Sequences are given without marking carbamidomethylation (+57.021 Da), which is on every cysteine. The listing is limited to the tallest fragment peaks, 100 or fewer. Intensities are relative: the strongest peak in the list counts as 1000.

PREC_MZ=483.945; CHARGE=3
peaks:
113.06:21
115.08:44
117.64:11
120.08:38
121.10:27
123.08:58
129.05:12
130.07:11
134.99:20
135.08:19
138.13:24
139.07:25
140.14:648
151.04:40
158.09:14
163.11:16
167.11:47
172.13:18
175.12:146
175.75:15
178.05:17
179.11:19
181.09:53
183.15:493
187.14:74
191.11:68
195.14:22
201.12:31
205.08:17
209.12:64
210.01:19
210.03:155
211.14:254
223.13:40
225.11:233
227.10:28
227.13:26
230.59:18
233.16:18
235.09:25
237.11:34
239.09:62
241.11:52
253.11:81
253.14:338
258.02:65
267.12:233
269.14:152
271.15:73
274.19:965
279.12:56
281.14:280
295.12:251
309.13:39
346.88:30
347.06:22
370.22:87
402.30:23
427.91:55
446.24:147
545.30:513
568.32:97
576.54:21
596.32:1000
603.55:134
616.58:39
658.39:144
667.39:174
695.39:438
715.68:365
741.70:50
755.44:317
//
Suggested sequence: NRVPEVPIVGDVR
How sure: secure
PTMs: none
Theoretical neutral mass: 1448.8100 Da
Cleavages seen: 9 of 12
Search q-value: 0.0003
Precursor neutral mass: 1448.813 Da
Peak identities:
- b5, 596.32
- y2, 274.19
- y5, 545.30
- internal PI-CO, 183.15
- b6, 695.39
- b2-H2O, 253.14
- y7, 755.44
- internal PI, 211.14
- a6, 667.39
- y4, 446.24
- y1, 175.12
- y6, 658.39
- a5, 568.32
- b3, 370.22
- b2, 271.15
- internal PE, 227.10
- y1-NH3, 158.09

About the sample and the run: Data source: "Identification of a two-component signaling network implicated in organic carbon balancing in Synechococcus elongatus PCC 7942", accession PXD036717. The sample derives from Synechococcus elongatus PCC 7942 = FACHB-805. The sample: strain: PCC 7942; material: cells; genotype: sucrose export strain (CscB-SPS); extract: streptavidin-enriched biotinylated proteins; comparison: RpaA-APEX2 bait versus parent strain without fusion. Cleaved with trypsin. The spectra were recorded on Q Exactive. Fragments with a clear isotope pattern were recalculated as singly charged ions.